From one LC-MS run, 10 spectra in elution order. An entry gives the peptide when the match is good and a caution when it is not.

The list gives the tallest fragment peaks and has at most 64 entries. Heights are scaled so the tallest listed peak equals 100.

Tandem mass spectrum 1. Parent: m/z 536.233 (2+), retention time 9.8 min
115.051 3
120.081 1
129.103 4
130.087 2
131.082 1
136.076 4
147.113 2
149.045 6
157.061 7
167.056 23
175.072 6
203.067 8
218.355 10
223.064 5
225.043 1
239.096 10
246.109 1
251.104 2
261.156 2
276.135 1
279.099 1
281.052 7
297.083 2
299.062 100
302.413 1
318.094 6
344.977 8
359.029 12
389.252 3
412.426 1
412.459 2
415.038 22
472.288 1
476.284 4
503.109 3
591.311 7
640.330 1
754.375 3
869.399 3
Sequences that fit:
1) SDDYDSK(gg)K (confident)
Monoisotopic mass: 1070.4516 Da
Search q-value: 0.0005
Source protein: Cell cycle and apoptosis regulator protein 2 (CCAR2, Q8N163)
Residues: 195-202
Taxon: Homo sapiens
Matched peaks:
m/z 147.113: y1 +K
m/z 389.252: y2 +K(gg)
m/z 476.284: y3 +S
m/z 591.311: y4 +D
m/z 754.375: y5 +Y
m/z 869.399: y6 +D
m/z 203.067: b2 +SD
m/z 318.094: b3 +D
m/z 129.103: y1-H2O
m/z 130.087: y1-NH3
m/z 175.072: a2
m/z 136.076: imm. Y

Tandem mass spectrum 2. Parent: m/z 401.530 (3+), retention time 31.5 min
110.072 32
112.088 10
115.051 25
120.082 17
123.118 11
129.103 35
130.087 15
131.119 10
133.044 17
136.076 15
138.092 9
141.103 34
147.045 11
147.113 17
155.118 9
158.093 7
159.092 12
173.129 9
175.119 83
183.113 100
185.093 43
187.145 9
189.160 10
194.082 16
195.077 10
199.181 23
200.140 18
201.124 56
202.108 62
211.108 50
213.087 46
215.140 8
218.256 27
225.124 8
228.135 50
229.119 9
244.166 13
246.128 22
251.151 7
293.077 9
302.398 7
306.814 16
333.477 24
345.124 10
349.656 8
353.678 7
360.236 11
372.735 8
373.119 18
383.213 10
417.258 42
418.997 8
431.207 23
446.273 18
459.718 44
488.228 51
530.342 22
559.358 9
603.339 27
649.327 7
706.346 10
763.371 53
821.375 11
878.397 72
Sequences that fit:
1) LNPDC(cam)WK(gg)R (confident)
Monoisotopic mass: 1201.5662 Da
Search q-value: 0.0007
Source protein: HMG box-containing protein 1 (HBP1, O60381)
Residues: 497-504
Taxon: Homo sapiens
Matched peaks:
m/z 175.119: y1 +R
m/z 417.258: y2 +K(gg)
m/z 603.339: y3 +W
m/z 763.371: y4 +C(cam)
m/z 878.397: y5 +D
m/z 488.228: y6^2+ +P
m/z 228.135: b2 +LN
m/z 158.093: y1-NH3
m/z 211.108: b2-NH3
m/z 200.140: a2
m/z 373.119: int. PDC(cam)
m/z 112.088: imm. R-NH3
m/z 133.044: imm. C(cam)
m/z 159.092: imm. W

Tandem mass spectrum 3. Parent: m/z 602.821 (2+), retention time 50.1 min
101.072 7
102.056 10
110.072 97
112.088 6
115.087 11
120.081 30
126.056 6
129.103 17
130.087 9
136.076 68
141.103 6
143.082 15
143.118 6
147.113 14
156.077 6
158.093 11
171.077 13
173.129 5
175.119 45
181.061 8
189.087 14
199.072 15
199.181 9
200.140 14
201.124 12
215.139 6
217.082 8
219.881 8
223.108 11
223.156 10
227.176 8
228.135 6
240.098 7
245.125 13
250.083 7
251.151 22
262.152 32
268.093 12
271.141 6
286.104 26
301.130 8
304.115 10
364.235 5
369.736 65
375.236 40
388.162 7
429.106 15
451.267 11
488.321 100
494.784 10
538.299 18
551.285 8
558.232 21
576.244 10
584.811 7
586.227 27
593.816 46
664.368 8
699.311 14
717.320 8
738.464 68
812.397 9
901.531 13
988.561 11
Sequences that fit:
1) ESSYHLLISR (confident)
Monoisotopic mass: 1203.6248 Da
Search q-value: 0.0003
Source protein: Bridge-like lipid transfer protein family member 3A (BLTP3A, Q6BDS2)
Residues: 321-330
Taxon: Homo sapiens
Matched peaks:
m/z 175.119: y1 +R
m/z 262.152: y2 +S
m/z 375.236: y3 +I
m/z 488.321: y4 +L
m/z 738.464: y6 +HL
m/z 369.736: y6^2+
m/z 901.531: y7 +Y
m/z 451.267: y7^2+
m/z 988.561: y8 +S
m/z 494.784: y8^2+
m/z 538.299: y9^2+ +S
m/z 217.082: b2 +ES
m/z 304.115: b3 +S
m/z 717.320: b6 +YHL
m/z 158.093: y1-NH3
m/z 245.125: y2-NH3
m/z 199.072: b2-H2O
m/z 286.104: b3-H2O
m/z 586.227: b5-H2O
m/z 699.311: b6-H2O
m/z 812.397: b7-H2O
m/z 102.056: a1
m/z 189.087: a2
m/z 593.816: precursor-H2O^2+
m/z 173.129: int. IS-CO
m/z 199.181: int. LL-CO
m/z 201.124: int. IS
m/z 223.156: int. HL-CO
m/z 227.176: int. LL
m/z 251.151: int. HL
m/z 301.130: int. YH
m/z 364.235: int. HLL
m/z 388.162: int. SYH
m/z 110.072: imm. H
m/z 112.088: imm. R-NH3
m/z 136.076: imm. Y

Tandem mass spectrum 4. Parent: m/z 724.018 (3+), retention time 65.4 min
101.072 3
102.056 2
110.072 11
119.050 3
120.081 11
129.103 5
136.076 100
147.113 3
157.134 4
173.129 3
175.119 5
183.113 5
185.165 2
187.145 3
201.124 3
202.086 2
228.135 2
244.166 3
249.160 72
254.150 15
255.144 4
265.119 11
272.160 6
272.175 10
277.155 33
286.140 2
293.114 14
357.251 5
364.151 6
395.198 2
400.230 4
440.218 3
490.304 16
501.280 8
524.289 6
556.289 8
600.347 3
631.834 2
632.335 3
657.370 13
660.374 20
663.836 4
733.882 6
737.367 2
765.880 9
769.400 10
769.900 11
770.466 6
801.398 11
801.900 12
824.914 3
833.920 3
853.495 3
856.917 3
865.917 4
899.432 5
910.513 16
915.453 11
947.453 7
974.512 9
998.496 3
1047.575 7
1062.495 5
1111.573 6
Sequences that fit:
1) YLYEAGFSQHGM(ox)IGVTQPR (confident)
Monoisotopic mass: 2169.0313 Da
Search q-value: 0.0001
Source protein: Probable ATP-dependent RNA helicase DHX40 (DHX40, Q8IX18)
Residues: 89-107
Taxon: Homo sapiens
Matched peaks:
m/z 175.119: y1 +R
m/z 272.175: y2 +P
m/z 400.230: y3 +Q
m/z 501.280: y4 +T
m/z 600.347: y5 +V
m/z 657.370: y6 +G
m/z 974.512: y9 +GM(ox)I
m/z 1111.573: y10 +H
m/z 556.289: y10^2+
m/z 663.836: y12^2+ +SQ
m/z 737.367: y13^2+ +F
m/z 765.880: y14^2+ +G
m/z 801.398: y15^2+ +A
m/z 865.917: y16^2+ +E
m/z 947.453: y17^2+ +Y
m/z 277.155: b2 +YL
m/z 440.218: b3 +Y
m/z 255.144: y2-NH3
m/z 853.495: y8-CH4SO
m/z 910.513: y9-CH4SO
m/z 1047.575: y10-CH4SO
m/z 524.289: y10-CH4SO^2+
m/z 631.834: y12-CH4SO^2+
m/z 733.882: y14-CH4SO^2+
m/z 769.400: y15-CH4SO^2+
m/z 833.920: y16-CH4SO^2+
m/z 856.917: y16-H2O^2+
m/z 915.453: y17-CH4SO^2+
m/z 249.160: a2
m/z 173.129: int. VT-CO
m/z 183.113: int. VT-H2O
m/z 201.124: int. VT
m/z 265.119: int. YE-CO
m/z 293.114: int. YE
m/z 364.151: int. YEA
m/z 101.072: imm. Q
m/z 102.056: imm. E
m/z 110.072: imm. H
m/z 120.081: imm. F
m/z 136.076: imm. Y
m/z 632.335: y12-CH4SO^2+ isotope
m/z 769.900: y15-CH4SO^2+ isotope
m/z 801.900: y15^2+ isotope

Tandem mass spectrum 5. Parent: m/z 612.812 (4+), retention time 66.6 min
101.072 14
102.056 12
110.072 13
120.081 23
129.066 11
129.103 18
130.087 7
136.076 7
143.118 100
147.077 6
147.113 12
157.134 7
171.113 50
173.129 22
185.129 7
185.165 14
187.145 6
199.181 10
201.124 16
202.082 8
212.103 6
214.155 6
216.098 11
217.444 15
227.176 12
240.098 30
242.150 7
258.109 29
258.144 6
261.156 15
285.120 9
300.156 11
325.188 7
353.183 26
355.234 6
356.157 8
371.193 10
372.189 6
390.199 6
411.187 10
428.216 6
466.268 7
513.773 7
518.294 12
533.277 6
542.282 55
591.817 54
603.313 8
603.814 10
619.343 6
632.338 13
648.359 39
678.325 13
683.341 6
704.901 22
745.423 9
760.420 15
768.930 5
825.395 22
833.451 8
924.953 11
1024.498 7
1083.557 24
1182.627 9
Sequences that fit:
1) ISNTAISISDHTALAQFC(cam)K(gg)EK (fairly confident)
Monoisotopic mass: 2447.2115 Da
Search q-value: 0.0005
Source protein: Trifunctional purine biosynthetic protein adenosine-3 (GART, P22102)
Residues: 45-65
Taxon: Homo sapiens
Matched peaks:
m/z 147.113: y1 +K
m/z 518.294: y3 +K(gg)E
m/z 678.325: y4 +C(cam)
m/z 825.395: y5 +F
m/z 1024.498: y7 +AQ
m/z 924.953: y15^2+
m/z 201.124: b2 +IS
m/z 129.103: y1-H2O
m/z 130.087: y1-NH3
m/z 258.144: y2-H2O
m/z 173.129: a2
m/z 101.072: imm. Q
m/z 102.056: imm. E
m/z 110.072: imm. H
m/z 120.081: imm. F

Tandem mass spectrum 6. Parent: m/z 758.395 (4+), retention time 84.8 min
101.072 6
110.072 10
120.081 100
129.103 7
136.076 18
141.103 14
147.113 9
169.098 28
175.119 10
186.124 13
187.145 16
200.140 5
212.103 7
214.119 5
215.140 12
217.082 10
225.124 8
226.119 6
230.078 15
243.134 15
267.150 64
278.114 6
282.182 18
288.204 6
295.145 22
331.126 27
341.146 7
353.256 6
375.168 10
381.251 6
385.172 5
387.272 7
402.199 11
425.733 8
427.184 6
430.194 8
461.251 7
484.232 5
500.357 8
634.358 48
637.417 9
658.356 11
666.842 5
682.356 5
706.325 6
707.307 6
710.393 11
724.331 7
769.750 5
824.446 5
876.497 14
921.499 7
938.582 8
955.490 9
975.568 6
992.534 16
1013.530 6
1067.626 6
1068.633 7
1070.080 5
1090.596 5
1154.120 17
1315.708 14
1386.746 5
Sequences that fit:
1) FFTDNVPALVQGFHAAPQDVK(gg)PNYLK (fairly confident)
Monoisotopic mass: 3029.5399 Da
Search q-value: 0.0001
Source protein: MMS19 nucleotide excision repair protein homolog (MMS19, Q96T76)
Residues: 868-893
Taxon: Homo sapiens
Matched peaks:
m/z 147.113: y1 +K
m/z 634.358: y5
m/z 876.497: y6 +K(gg)
m/z 975.568: y7 +V
m/z 1090.596: y8 +D
m/z 1315.708: y10 +PQ
m/z 658.356: y10^2+
m/z 1386.746: y11 +A
m/z 1013.530: y17^2+
m/z 1070.080: y18^2+ +L
m/z 1154.120: y20^2+ +PA
m/z 769.750: y20^3+
m/z 295.145: b2 +FF
m/z 724.331: b6
m/z 129.103: y1-H2O
m/z 955.490: y16-NH3^2+
m/z 706.325: b6-H2O
m/z 707.307: b6-NH3
m/z 267.150: a2
m/z 141.103: int. PA-CO
m/z 169.098: int. PA
m/z 186.124: int. NV-CO
m/z 212.103: int. PN
m/z 214.119: int. NV
m/z 217.082: int. TD
m/z 226.119: int. PQ
m/z 230.078: int. DN
m/z 278.114: int. NY
m/z 282.182: int. PAL
m/z 331.126: int. TDN
m/z 341.146: int. PQD
m/z 375.168: int. PNY
m/z 381.251: int. VPAL
m/z 430.194: int. TDNV
m/z 682.356: int. PQDVK(gg)
m/z 101.072: imm. Q
m/z 110.072: imm. H
m/z 120.081: imm. F
m/z 136.076: imm. Y

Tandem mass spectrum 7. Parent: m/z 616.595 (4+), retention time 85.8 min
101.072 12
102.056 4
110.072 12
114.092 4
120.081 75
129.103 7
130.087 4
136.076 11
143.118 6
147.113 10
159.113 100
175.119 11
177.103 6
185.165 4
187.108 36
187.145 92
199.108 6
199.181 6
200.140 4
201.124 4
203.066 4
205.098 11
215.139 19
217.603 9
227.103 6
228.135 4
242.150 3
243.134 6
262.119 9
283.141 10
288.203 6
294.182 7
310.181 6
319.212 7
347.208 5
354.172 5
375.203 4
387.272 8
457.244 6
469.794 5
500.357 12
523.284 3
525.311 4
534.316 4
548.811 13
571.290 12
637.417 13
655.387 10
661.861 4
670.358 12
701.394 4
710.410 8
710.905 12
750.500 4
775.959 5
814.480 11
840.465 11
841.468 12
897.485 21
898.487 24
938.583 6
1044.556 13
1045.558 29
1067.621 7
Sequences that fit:
1) ILIM(ox)DVIEVVPEPGQPLTK(gg)NK (leaning)
2) ILIM(ox)DVIEVVPEPGQPLTKNK(gg) (doubtful)
Source protein: Cleavage and polyadenylation specificity factor subunit 1 (CPSF1, Q10570)
Residues: 1139-1159
Taxon: Homo sapiens
Matched peaks for the first candidate:
m/z 147.113: y1 +K
m/z 548.811: y9^2+
m/z 661.861: y11^2+ +PE
m/z 701.394: b6
m/z 814.480: b7 +I
m/z 129.103: y1-H2O
m/z 130.087: y1-NH3
m/z 199.181: a2
m/z 101.072: imm. Q
m/z 102.056: imm. E
Apparently also in the isolation window: SVFGGLVNYFK, charge 2, m/z 615.83; its peaks: b2 187.108, y2 294.182, y3 457.244, y4 571.290, y5 670.358, y7 840.465, y8 897.485, y9 1044.556

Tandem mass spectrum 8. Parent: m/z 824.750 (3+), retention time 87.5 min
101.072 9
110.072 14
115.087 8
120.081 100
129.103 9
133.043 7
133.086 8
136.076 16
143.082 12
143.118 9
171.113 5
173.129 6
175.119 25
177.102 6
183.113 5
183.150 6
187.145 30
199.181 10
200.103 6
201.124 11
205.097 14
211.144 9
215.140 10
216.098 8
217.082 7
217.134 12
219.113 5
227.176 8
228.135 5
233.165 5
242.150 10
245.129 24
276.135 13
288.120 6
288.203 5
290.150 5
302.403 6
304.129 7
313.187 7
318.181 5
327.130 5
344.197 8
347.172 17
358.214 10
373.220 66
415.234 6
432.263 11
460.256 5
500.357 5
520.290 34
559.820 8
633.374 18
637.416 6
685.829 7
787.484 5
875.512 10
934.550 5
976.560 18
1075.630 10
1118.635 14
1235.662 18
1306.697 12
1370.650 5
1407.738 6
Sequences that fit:
1) AAFGLSEAGFNTAC(cam)VTK(gg)LFPTR (confident)
Monoisotopic mass: 2471.2267 Da
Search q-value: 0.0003
Source protein: Succinate dehydrogenase [ubiquinone] flavoprotein subunit, mitochondrial (SDHA, P31040)
Residues: 76-97
Taxon: Homo sapiens
Matched peaks:
m/z 175.119: y1 +R
m/z 373.220: y3 +PT
m/z 520.290: y4 +F
m/z 633.374: y5 +L
m/z 875.512: y6 +K(gg)
m/z 976.560: y7 +T
m/z 1075.630: y8 +V
m/z 1235.662: y9 +C(cam)
m/z 1306.697: y10 +A
m/z 1407.738: y11 +T
m/z 143.082: b2 +AA
m/z 290.150: b3 +F
m/z 347.172: b4 +G
m/z 460.256: b5 +L
m/z 115.087: a2
m/z 432.263: a5
m/z 143.118: int. GL-CO
m/z 171.113: int. GL
m/z 173.129: int. LS-CO
m/z 177.102: int. FG-CO
m/z 183.113: int. LS-H2O
m/z 201.124: int. LS
m/z 205.097: int. FG
m/z 216.098: int. NT
m/z 217.082: int. SE
m/z 217.134: int. FP-CO
m/z 219.113: int. AF
m/z 245.129: int. FP
m/z 276.135: int. AFG
m/z 288.120: int. SEA
m/z 318.181: int. FGL
m/z 358.214: int. LFP
m/z 120.081: imm. F
m/z 133.043: imm. C(cam)

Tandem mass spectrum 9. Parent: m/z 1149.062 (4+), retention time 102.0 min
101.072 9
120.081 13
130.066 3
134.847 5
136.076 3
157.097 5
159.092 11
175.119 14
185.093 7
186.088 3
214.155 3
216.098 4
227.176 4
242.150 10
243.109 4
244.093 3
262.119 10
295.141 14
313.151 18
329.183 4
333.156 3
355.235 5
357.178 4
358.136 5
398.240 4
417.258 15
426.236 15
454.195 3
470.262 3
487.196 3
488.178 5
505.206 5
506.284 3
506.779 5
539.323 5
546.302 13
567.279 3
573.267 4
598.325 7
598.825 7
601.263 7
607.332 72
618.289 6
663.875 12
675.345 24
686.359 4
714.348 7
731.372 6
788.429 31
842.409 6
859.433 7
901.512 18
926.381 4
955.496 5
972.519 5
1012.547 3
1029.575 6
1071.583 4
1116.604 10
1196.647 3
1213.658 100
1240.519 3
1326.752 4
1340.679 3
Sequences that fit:
1) FNAGDLLQIVNQDDANWWQAC(cam)HVEGGSAGLIPSQLLEEK(gg)R (fairly confident)
Monoisotopic mass: 4592.2143 Da
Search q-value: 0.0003
Source protein: MAGUK p55 subfamily member 2 (MPP2, Q14168)
Residues: 277-316
Taxon: Homo sapiens
Matched peaks:
m/z 175.119: y1 +R
m/z 417.258: y2 +K(gg)
m/z 546.302: y3 +E
m/z 675.345: y4 +E
m/z 788.429: y5 +L
m/z 901.512: y6 +L
m/z 1029.575: y7 +Q
m/z 1116.604: y8 +S
m/z 1213.658: y9 +P
m/z 607.332: y9^2+
m/z 1326.752: y10 +I
m/z 663.875: y10^2+
m/z 262.119: b2 +FN
m/z 333.156: b3 +A
m/z 505.206: b5 +GD
m/z 618.289: b6 +L
m/z 731.372: b7 +L
m/z 859.433: b8 +Q
m/z 972.519: b9 +I
m/z 1071.583: b10 +V
m/z 1012.547: y7-NH3
m/z 506.284: y7-H2O^2+
m/z 506.779: y7-NH3^2+
m/z 598.325: y9-H2O^2+
m/z 598.825: y9-NH3^2+
m/z 487.196: b5-H2O
m/z 488.178: b5-NH3
m/z 601.263: b6-NH3
m/z 714.348: b7-NH3
m/z 842.409: b8-NH3
m/z 955.496: b9-NH3
m/z 157.097: int. PS-CO
m/z 185.093: int. PS
m/z 186.088: int. NA
m/z 214.155: int. LQ-CO
m/z 216.098: int. SQ
m/z 227.176: int. LL
m/z 242.150: int. LQ
m/z 243.109: int. NQ
m/z 244.093: int. QD
m/z 295.141: int. PSQ-H2O
m/z 313.151: int. PSQ
m/z 329.183: int. SQL
m/z 355.235: int. LLQ
m/z 357.178: int. AGDL
m/z 358.136: int. NQD
m/z 426.236: int. IPSQ
m/z 470.262: int. DLLQ
m/z 539.323: int. PSQLL
m/z 101.072: imm. Q
m/z 120.081: imm. F
m/z 159.092: imm. W

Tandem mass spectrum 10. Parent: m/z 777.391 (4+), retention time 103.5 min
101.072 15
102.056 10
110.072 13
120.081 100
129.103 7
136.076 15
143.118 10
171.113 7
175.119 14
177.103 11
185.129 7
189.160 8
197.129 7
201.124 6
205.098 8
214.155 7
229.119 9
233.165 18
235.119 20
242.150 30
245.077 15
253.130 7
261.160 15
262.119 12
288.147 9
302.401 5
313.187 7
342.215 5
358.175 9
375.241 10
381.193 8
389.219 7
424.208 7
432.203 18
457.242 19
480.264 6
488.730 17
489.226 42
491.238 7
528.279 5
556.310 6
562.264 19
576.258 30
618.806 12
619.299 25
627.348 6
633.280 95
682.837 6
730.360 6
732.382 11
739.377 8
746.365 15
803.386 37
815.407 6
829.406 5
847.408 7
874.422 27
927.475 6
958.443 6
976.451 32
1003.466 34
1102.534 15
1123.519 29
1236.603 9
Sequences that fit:
1) HPAGQQLDEFLQLAVDK(gg)VEAGLGSGPC(cam)R (confident)
Monoisotopic mass: 3105.5302 Da
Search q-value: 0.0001
Source protein: MMS19 nucleotide excision repair protein homolog (MMS19, Q96T76)
Residues: 768-795
Taxon: Homo sapiens
Matched peaks:
m/z 175.119: y1 +R
m/z 432.203: y3 +PC(cam)
m/z 489.226: y4 +G
m/z 576.258: y5 +S
m/z 633.280: y6 +G
m/z 746.365: y7 +L
m/z 803.386: y8 +G
m/z 874.422: y9 +A
m/z 1003.466: y10 +E
m/z 1102.534: y11 +V
m/z 730.360: y13^2+ +DK(gg)
m/z 815.407: y15^2+ +AV
m/z 235.119: b2 +HP
m/z 491.238: b5 +AGQ
m/z 619.299: b6 +Q
m/z 732.382: b7 +L
m/z 847.408: b8 +D
m/z 424.208: b8^2+
m/z 976.451: b9 +E
m/z 488.730: b9^2+
m/z 1123.519: b10 +F
m/z 562.264: b10^2+
m/z 1236.603: b11 +L
m/z 618.806: b11^2+
m/z 682.837: b12^2+ +Q
m/z 739.377: b13^2+ +L
m/z 288.147: b3-H2O
m/z 829.406: b8-H2O
m/z 958.443: b9-H2O
m/z 143.118: int. AV-CO
m/z 171.113: int. AV
m/z 185.129: int. LA
m/z 201.124: int. LD-CO
m/z 214.155: int. QL-CO
m/z 229.119: int. LD
m/z 233.165: int. FL-CO
m/z 242.150: int. QL
m/z 245.077: int. DE
m/z 261.160: int. FL
m/z 313.187: int. QLA
m/z 342.215: int. K(gg)V
m/z 358.175: int. DK(gg)
m/z 389.219: int. FLQ
m/z 457.242: int. VDK(gg)
m/z 528.279: int. AVDK(gg)
m/z 556.310: int. VDK(gg)V
m/z 101.072: imm. Q
m/z 102.056: imm. E
m/z 110.072: imm. H
m/z 120.081: imm. F

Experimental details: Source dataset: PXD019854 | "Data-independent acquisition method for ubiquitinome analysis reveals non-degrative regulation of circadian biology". Derived from Homo sapiens. Lysis in SDC buffer, reduction/alkylation, trypsin/LysC digestion; basic reversed-phase fractionation into 96 fractions concatenated into pools; K-ε-GG antibody diGly enrichment; nanoLC (50 cm C18) on Q Exactive HF-X, DDA Top12 HCD for library. The sample: strain: U2OS; material: cells; treatment: MG132 (proteasome inhibitor); dose: 10 µM; time: 4 h; medium: DMEM with 10% fetal bovine serum; extract: diGly (K-ε-GG) antibody enrichment; fraction: pool P2. Enzyme: trypsin. Fragmentation | HCD.